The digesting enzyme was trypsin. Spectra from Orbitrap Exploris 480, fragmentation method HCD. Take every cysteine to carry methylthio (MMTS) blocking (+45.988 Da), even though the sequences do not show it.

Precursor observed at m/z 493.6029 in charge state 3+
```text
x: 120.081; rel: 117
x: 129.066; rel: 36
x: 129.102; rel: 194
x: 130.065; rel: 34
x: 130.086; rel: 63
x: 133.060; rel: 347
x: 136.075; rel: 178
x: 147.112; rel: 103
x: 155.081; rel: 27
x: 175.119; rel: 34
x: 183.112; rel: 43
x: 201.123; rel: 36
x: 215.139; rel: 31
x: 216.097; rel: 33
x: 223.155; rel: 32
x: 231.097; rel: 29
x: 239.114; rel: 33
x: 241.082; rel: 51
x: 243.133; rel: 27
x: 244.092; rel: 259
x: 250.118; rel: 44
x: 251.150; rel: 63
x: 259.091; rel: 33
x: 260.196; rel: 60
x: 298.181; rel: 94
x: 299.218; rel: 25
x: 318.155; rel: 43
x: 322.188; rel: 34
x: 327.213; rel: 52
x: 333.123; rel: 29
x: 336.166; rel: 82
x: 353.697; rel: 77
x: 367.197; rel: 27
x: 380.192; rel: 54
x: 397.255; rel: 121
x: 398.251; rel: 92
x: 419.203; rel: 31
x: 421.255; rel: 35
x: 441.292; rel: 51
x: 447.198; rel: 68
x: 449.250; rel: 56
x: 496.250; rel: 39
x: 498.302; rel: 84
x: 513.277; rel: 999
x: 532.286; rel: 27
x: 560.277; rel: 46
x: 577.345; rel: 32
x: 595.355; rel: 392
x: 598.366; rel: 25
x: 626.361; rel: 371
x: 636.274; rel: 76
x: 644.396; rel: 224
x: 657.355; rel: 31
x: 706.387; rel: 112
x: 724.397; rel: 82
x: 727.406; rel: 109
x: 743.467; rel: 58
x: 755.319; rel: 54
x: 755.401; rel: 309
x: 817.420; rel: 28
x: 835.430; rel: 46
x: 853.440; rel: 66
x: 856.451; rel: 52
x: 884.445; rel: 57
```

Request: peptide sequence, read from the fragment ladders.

A neutral mass of 1477.787 Da follows from the precursor at m/z 493.6029 with charge 3+.

y ions, from the C-terminus, starting at water plus a proton (19.018):
y1 147.112: +128.094 = K
y2 260.196: +113.084 = L/I
y3 397.255: +137.059 = H
y4 498.302: +101.047 = T
y5 595.355: +97.053 = P
y6 724.397: +129.042 = E
y7 853.440: +129.043 = E
From the final y ion to the full peptide (MH+): 625.35 = a gap of unknown composition

b series read N-terminus first; origin at a proton (1.007):
b ion 327.213: +326.206 = a gap of unknown composition
b ion 398.251: +71.038 = A
b ion 513.277: +115.026 = D
b ion 626.361: +113.084 = L/I
b ion 755.401: +129.040 = E
b ion 884.445: +129.044 = E

Reading, N- to C-terminus: [326.206]ADLEEPTHLK (unresolved stretches are given as masses). L = Leu or Ile.

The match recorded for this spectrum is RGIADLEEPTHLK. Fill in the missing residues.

326.206 = RGI (calculated 326.207)
Calculated mass 1477.789 Da; observed 1477.787 Da.

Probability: 99%
Peaks accounted for: y1-H2O = 129.10, y1-NH3 = 130.09, y1 = 147.11, int(LE-CO) = 215.14, int(HL-CO) = 223.16, int(EE-CO) = 231.10, int(TH) = 239.11, int(EE-H2O) = 241.08, int(LE) = 243.13, int(HL) = 251.15, int(EE) = 259.09, y2 = 260.20, y5 2+ = 298.18, a3 = 299.22, int(PTH-H2O) = 318.16, b3 = 327.21, int(PTH) = 336.17, y6-H2O 2+ = 353.70, y3 = 397.26, b4 = 398.25, int(PTHL) = 449.25, b5-NH3 = 496.25, y4 = 498.30, b5 = 513.28, y5-H2O = 577.35, y5 = 595.36, a6 = 598.37, b6 = 626.36, y6-H2O = 706.39, y6 = 724.40, a7 = 727.41, b7 = 755.40, y7-H2O = 835.43, y7 = 853.44, a8 = 856.45, b8 = 884.45